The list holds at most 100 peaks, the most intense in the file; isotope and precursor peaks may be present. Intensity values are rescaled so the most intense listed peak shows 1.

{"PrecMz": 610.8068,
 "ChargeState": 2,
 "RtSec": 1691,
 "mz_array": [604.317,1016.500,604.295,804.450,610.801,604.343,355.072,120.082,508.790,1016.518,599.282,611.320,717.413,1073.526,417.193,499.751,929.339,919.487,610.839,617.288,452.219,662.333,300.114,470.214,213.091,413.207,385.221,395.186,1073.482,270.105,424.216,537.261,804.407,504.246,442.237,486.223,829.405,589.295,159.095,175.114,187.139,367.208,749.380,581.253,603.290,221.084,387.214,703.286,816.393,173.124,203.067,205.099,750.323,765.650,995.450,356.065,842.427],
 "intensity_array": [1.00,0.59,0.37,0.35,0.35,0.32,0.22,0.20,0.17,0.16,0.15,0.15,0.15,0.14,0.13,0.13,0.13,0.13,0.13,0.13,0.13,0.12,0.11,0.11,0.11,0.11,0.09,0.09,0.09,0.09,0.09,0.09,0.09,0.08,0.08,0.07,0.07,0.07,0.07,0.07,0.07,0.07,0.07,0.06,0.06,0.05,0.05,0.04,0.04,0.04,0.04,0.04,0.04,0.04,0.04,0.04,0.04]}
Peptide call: FGPDSLPNFAR
P(correct): 99%
Modifications: none
Calculated monoisotopic mass: 1219.5986 Da
Precursor mass error: +0.4 ppm
Bonds covered: 7 of 10
From protein: Type I phosphodiesterase / nucleotide pyrophosphatase (T265_04362, A0A074ZST3)
Taxon: Opisthorchis viverrini
Measured neutral mass: 1219.599 Da
Fragment assignments:
175.114 → y1
604.317 → y5
717.413 → y6
804.450 → y7
919.487 → y8
1016.518 → y9
1073.526 → y10
537.261 → y10(2+)
205.099 → b2
417.193 → b4
617.288 → b6
499.751 → y9-H2O(2+)
599.282 → b6-H2O
589.295 → a6
610.801 → p(2+)
203.067 → internal DS
213.091 → internal PD
270.105 → internal GPD
300.114 → internal PDS
413.207 → internal PDSL
120.082 → Imm-F

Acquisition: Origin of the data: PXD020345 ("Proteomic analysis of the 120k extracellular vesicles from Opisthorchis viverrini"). Species sampled: Opisthorchis viverrini. Recorded for this sample: material: 120k extracellular vesicles from adult worm excretory/secretory products; medium: RPMI 1640 with 1% glucose; extract: intravesicular cargo proteins (sonication release); fraction: gel slice 2. Cleavage enzyme: trypsin. Recorded on TripleTOF 6600.